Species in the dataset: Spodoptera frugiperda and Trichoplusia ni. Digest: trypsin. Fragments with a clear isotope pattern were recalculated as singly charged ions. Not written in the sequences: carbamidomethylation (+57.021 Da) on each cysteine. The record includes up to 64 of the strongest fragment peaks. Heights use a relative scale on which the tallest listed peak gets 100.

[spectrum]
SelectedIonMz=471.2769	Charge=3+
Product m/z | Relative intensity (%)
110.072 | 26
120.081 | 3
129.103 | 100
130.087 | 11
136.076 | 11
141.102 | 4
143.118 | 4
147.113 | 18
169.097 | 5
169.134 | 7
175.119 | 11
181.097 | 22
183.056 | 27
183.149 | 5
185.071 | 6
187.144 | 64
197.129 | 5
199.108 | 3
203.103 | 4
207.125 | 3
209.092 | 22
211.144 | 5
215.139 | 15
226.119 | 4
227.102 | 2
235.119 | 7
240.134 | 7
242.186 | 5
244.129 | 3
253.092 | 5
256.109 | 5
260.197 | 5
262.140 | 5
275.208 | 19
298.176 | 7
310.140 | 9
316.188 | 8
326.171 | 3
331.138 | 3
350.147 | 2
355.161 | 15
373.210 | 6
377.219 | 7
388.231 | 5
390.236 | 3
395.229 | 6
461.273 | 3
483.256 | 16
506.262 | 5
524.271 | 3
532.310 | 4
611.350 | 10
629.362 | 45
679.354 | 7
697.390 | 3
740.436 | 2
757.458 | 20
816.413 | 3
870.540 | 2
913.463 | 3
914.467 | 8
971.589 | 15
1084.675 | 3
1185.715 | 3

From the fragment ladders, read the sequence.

With m/z 471.2769 and charge 3+, the precursor has a neutral mass of 1410.809 Da.

y ladder as read from the C-terminus, with water plus a proton (19.018) as the base:
y1 147.113: +128.095 = K
y2 275.208: +128.095 = K
y3 390.236: +115.028 = D
y4 461.273: +71.037 = A
y5 532.310: +71.037 = A
y6 629.362: +97.052 = P
y7 757.458: +128.096 = K
y8 870.540: +113.082 = L/I
y9 971.589: +101.049 = T
y10 1084.675: +113.086 = L/I
y11 1185.715: +101.040 = T
Step from the last y ion to MH+: 226.10 = a gap that could be E + P

Result: [gap 226.10]TLTLKPAADKK, incomplete where a mass is shown. Mass does not tell L from I, so L stands for either.

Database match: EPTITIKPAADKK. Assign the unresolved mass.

- EP: calculated 226.095, observed 226.10
The whole peptide comes to 1410.808 Da, against 1410.809 measured.

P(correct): 0.99
Fragment annotation: 147.11 = y1; 275.21 = y2; 390.24 = y3; 461.27 = y4; 532.31 = y5; 629.36 = y6; 757.46 = y7; 870.54 = y8; 971.59 = y9; 1084.68 = y10; 1185.72 = y11; 227.10 = b2; 129.10 = y1-H2O; 130.09 = y1-NH3; 373.21 = y3-NH3; 611.35 = y6-H2O; 740.44 = y7-NH3; 209.09 = b2-H2O; 310.14 = b3-H2O; 524.27 = b5-H2O; 199.11 = a2; 240.13 = int. PAA; 298.18 = int. TIT-H2O; 316.19 = int. TIT; 355.16 = int. PAAD; 483.26 = int. PAADK